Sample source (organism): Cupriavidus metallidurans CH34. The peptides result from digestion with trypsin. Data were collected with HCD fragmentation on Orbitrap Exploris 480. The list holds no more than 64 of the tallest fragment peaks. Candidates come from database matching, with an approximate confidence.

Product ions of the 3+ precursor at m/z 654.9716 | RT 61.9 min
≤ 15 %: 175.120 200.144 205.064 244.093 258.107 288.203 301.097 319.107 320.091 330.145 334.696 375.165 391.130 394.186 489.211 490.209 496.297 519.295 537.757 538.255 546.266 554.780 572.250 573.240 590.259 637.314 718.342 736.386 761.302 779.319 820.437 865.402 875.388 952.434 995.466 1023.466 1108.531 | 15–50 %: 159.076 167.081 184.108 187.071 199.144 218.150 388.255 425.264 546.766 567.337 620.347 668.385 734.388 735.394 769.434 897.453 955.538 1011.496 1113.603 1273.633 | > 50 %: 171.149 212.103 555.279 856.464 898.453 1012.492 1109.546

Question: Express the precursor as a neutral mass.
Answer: Evaluating 3 × (m/z − 1.00728) gives 1961.893 Da.

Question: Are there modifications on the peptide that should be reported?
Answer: Yes, oxidation on M6 and carbamidomethylation on C8.

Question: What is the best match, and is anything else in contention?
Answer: GEADGM[Oxidation]IC[Carbamidomethyl]GTVSTTAAHLR
Confidence: 0.99

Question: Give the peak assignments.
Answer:
  856.464 y8
  187.071 b2
  159.076 a2
  668.385 y6
  1113.603 y11
  1273.633 y12
  567.337 y5
  769.434 y7
  425.264 y3
  955.538 y9
  496.297 y4
  320.091 internal DGM[Oxidation]
  175.120 y1
  244.093 internal ADG
  637.314 y12++
  319.107 internal C[Carbamidomethyl]GT
  288.203 y2
  258.107 b3
  301.097 internal C[Carbamidomethyl]GT-H2O
  391.130 internal ADGM[Oxidation]
  334.696 y6++
Probably co-isolated: VVPNYNTMGLAK, 2+, precursor 653.84. Ions: b2 199.144, y2 218.150, y4 388.255, y5 519.295, y6 620.347, y7 734.388, y8 897.453, y9 1011.496